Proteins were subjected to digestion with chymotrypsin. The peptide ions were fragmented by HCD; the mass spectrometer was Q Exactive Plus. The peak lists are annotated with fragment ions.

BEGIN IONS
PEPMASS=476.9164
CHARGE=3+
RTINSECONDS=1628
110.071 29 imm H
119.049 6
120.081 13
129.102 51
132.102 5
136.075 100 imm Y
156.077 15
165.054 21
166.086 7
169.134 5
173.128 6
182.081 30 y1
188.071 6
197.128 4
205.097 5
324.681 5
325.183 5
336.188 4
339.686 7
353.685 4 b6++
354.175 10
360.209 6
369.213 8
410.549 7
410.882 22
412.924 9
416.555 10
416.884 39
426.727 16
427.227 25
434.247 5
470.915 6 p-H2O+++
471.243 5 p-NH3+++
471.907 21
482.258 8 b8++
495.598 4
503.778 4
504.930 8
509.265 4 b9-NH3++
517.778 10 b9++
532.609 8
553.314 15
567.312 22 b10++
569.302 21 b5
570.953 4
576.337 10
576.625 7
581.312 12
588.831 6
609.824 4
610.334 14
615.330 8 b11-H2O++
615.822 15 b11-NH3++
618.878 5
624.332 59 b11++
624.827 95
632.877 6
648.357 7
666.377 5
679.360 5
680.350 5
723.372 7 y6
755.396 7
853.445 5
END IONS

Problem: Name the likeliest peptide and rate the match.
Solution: SPRLDHTRAVNY [very high, 99%]